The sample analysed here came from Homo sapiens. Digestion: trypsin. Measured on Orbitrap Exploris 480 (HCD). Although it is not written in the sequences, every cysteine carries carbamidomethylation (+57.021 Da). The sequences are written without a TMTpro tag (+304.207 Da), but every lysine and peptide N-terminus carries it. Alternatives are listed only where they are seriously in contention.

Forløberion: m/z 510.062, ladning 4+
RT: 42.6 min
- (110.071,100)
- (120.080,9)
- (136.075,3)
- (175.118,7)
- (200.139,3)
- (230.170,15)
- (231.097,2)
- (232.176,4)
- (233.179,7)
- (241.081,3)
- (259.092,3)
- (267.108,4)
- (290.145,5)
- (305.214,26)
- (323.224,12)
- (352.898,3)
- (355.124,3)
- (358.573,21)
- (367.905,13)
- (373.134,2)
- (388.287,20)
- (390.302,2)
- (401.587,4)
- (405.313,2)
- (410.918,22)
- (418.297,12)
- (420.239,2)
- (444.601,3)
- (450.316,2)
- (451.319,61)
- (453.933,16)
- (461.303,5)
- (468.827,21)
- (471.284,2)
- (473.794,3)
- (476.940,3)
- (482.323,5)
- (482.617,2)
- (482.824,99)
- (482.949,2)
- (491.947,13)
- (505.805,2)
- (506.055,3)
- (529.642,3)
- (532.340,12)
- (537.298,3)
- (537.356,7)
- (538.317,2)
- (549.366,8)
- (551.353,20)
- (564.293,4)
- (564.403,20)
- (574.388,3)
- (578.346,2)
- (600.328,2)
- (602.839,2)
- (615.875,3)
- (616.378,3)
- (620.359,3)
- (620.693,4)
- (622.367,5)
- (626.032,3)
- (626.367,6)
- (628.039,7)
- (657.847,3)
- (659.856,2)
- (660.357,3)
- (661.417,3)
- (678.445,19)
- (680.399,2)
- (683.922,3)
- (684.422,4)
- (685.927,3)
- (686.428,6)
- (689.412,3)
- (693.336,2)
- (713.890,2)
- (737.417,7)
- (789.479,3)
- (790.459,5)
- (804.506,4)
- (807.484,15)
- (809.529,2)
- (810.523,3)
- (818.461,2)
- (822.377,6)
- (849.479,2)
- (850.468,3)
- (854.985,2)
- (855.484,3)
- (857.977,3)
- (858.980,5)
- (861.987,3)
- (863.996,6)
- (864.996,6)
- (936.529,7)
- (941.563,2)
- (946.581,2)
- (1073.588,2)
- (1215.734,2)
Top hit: LNKHEENLK
Confidence: 0.99
Next best: -
Formula: C72[13C]21H156N18[15N]6O25 | Calculated monoisotopic mass: 2036.2200 Da | Observed mass: 2036.219 Da | Order not shown by the fragments: none
What each peak is:
imm(H): 110.071
int(EE-CO): 231.097
int(EE-H2O): 241.081
int(EE): 259.092
int(HE): 267.108
cleaved tag: 305.214
int(EEN-H2O): 355.124
b4 3+: 367.905
int(EEN): 373.134
a1: 390.302
b5 3+: 410.918
b1: 418.297
y1: 451.319
b6 3+: 453.933
b3 2+: 482.824
b7 3+: 491.947
precursor-NH3 4+: 505.805
precursor-NH3 4+ M+1: 506.055
b8 3+: 529.642
b2: 532.340
y6 2+: 537.298
b4 2+: 551.353
y2: 564.403
b5 2+: 615.875
b5 2+ M+1: 616.378
y3-NH3: 661.417
y3: 678.445
b6 2+: 680.399
b7 2+: 737.417
y4-H2O: 789.479
y4-NH3: 790.459
y4: 807.484
y5: 936.529
y6: 1073.588